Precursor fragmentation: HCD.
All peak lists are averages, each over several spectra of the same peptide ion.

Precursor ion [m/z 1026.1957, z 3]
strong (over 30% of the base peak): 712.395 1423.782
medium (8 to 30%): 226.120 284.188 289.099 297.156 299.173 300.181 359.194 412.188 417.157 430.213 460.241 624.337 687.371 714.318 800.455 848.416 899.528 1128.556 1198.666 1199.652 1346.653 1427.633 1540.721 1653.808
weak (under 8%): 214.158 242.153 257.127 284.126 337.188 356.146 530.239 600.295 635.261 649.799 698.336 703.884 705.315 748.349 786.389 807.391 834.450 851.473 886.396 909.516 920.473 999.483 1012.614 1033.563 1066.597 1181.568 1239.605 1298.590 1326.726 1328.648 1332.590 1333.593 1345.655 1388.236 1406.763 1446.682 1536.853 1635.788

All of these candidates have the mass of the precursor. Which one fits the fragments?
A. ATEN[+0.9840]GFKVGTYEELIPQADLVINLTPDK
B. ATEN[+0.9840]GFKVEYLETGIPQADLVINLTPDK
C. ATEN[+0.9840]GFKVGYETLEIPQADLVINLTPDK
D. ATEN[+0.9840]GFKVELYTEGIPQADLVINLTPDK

Option A, ATEN[+0.9840]GFKVGTYEELIPQADLVINLTPDK.

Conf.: firm
Ion assignments: internal-PQ (226.120), b3-H2O+ (284.126), internal-PQA (297.156), y3+ (359.194), internal-PQAD (412.188), b4+ (417.157), y4+ (460.241), internal-PQADLV (624.337), b12++ (649.799), y6+ (687.371), y13-NH3++ (703.884), b13-H2O++ (705.315), y13++ (712.395), b13++ (714.318), y7+ (800.455), b8+ (848.416), y8+ (899.528), y9+ (1012.614), y11+ (1198.666), y11+ iso1 (1199.652), b12+ (1298.590), y12+ (1326.726), y25++ (1388.236), y13-NH3+ (1406.763), y13+ (1423.782), b13+ (1427.633), y14+ (1536.853), b14+ (1540.721), b15-H2O+ (1635.788), b15+ (1653.808)